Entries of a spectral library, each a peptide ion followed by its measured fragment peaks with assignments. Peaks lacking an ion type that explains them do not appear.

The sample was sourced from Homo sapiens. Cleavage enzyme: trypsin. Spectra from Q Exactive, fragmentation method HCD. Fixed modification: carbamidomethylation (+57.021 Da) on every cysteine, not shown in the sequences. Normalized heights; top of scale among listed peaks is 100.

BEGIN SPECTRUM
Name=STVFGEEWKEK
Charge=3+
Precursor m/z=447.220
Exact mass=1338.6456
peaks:
• 120.080 | 100 (imm(F))
• 129.102 | 46 (y1-H2O)
• 130.086 | 14 (y1-NH3)
• 147.112 | 18 (y1)
• 159.076 | 6 (internal-GE-CO)
• 159.091 | 20 (imm(W))
• 161.092 | 35 (a2)
• 171.076 | 10 (b2-H2O)
• 173.128 | 17 (internal-TV-CO)
• 177.101 | 5 (internal-FG-CO)
• 183.112 | 5 (internal-TV-H2O)
• 187.070 | 9 (internal-GE)
• 189.086 | 37 (b2)
• 201.123 | 5 (internal-TV)
• 205.096 | 8 (internal-FG)
• 219.148 | 16 (internal-VF-CO)
• 247.143 | 6 (internal-VF)
• 258.144 | 7 (y2-H2O)
• 270.145 | 13 (b3-H2O)
• 315.179 | 5 (internal-WK)
• 316.112 | 5 (internal-GEE)
• 384.527 | 4 (y9^3)
• 404.247 | 7 (y3)
• 415.706 | 5 (y6-H2O^2)
• 441.217 | 33 (parent-H2O^3)
• 453.221 | 16 (y7^2)
• 526.754 | 57 (y8^2)
• 576.289 | 65 (y9^2)
• 590.324 | 8 (y4)
• 626.818 | 6 (y10^2)
• 719.369 | 8 (y5)
• 905.431 | 22 (y7)
• 1052.504 | 5 (y8)
END SPECTRUM
Match confidence: 99%

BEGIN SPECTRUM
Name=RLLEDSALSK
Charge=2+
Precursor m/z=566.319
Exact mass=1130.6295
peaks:
• 112.087 | 10 (imm(R-NH3))
• 129.102 | 95 (y1-H2O)
• 130.086 | 63 (y1-NH3)
• 147.112 | 72 (y1)
• 199.180 | 34 (internal-LL-CO)
• 216.133 | 29 (y2-H2O)
• 227.175 | 16 (internal-LL)
• 234.144 | 100 (y2)
• 253.166 | 7 (b2-NH3)
• 270.193 | 6 (b2)
• 347.227 | 14 (y3)
• 355.280 | 7 (a3)
• 383.275 | 10 (b3)
• 495.294 | 7 (b4-NH3)
• 505.292 | 17 (y5)
• 512.317 | 18 (b4)
• 557.309 | 14 (parent-H2O^2)
• 557.801 | 22 (parent-NH3^2)
• 610.322 | 21 (b5-NH3)
• 627.344 | 94 (b5)
• 686.385 | 7 (a6)
• 696.369 | 25 (b6-H2O)
• 714.376 | 52 (b6)
• 757.417 | 61 (a7)
• 768.386 | 10 (b7-NH3)
• 785.413 | 96 (b7)
• 870.501 | 60 (a8)
• 898.494 | 47 (b8)
• 957.534 | 15 (a9)
• 967.517 | 8 (b9-H2O)
• 985.520 | 25 (b9)
END SPECTRUM
Match confidence: 99%

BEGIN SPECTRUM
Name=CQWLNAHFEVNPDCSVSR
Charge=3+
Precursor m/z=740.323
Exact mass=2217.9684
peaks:
• 110.071 | 100 (imm(H))
• 112.086 | 6 (imm(R-NH3))
• 120.080 | 33 (imm(F))
• 133.043 | 62 (a1)
• 158.092 | 10 (y1-NH3)
• 159.091 | 27 (imm(W))
• 175.118 | 26 (y1)
• 185.091 | 6 (internal-PD-CO)
• 209.103 | 9 (internal-AH)
• 213.086 | 9 (internal-PD)
• 245.124 | 7 (y2-NH3)
• 257.138 | 7 (internal-HF-CO)
• 262.150 | 16 (y2)
• 272.067 | 12 (b2-NH3)
• 277.117 | 6 (internal-FE)
• 285.133 | 9 (internal-HF)
• 289.095 | 56 (b2)
• 323.145 | 9 (internal-NAH)
• 410.683 | 20 (y7^2)
• 448.250 | 8 (y4)
• 467.704 | 6 (y8^2)
• 475.174 | 16 (b3)
• 593.757 | 10 (b9^2)
• 608.280 | 39 (y5)
• 643.290 | 9 (b10^2)
• 700.310 | 13 (b11^2)
• 723.305 | 14 (y6)
• 723.821 | 6 (y12^2)
• 734.316 | 17 (parent-H2O^3)
• 734.655 | 37 (parent-NH3^3)
• 816.356 | 12 (y14^2)
• 820.359 | 65 (y7)
• 872.903 | 17 (y15^2)
• 934.401 | 28 (y8)
• 965.943 | 45 (y16^2)
• 1033.469 | 16 (y9)
• 1162.511 | 15 (y10)
• 1309.580 | 17 (y11)
END SPECTRUM
Match confidence: 99%

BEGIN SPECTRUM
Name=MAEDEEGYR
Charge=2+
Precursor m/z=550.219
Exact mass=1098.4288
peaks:
• 112.087 | 22 (imm(R-NH3))
• 136.075 | 36 (imm(Y))
• 158.091 | 26 (y1-NH3)
• 175.090 | 88 (a2)
• 175.119 | 100 (y1)
• 203.083 | 55 (b2)
• 395.203 | 25 (y3)
• 524.244 | 24 (y4)
• 653.287 | 32 (y5)
• 768.312 | 47 (y6)
• 897.356 | 85 (y7)
• 968.391 | 68 (y8)
END SPECTRUM
Match confidence: 99%

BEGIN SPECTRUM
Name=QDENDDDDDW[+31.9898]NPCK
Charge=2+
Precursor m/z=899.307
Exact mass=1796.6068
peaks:
• 129.102 | 19 (y1-H2O)
• 130.086 | 8 (y1-NH3)
• 133.043 | 7 (imm(C(cam)))
• 147.112 | 15 (y1)
• 216.097 | 7 (a2)
• 226.081 | 23 (b2-H2O)
• 227.064 | 20 (b2-NH3)
• 230.097 | 15 (internal-PC-CO)
• 231.061 | 5 (internal-DD)
• 244.092 | 18 (b2)
• 258.090 | 25 (internal-PC)
• 289.130 | 6 (y2-H2O)
• 290.113 | 4 (y2-NH3)
• 307.142 | 37 (y2)
• 355.123 | 7 (b3-H2O)
• 356.110 | 7 (b3-NH3)
• 373.133 | 8 (b3)
• 386.184 | 4 (y3-H2O)
• 404.195 | 100 (y3)
• 469.166 | 4 (b4-H2O)
• 470.154 | 4 (b4-NH3)
• 501.213 | 6 (y4-NH3)
• 518.237 | 20 (y4)
• 584.194 | 6 (b5-H2O)
• 585.177 | 8 (b5-NH3)
• 890.302 | 33 (parent-H2O^2)
• 966.360 | 4 (y7)
• 1062.314 | 4 (b9)
• 1081.377 | 4 (y8)
• 1178.403 | 4 (y9-H2O)
• 1196.413 | 4 (y9)
END SPECTRUM
Match confidence: 90%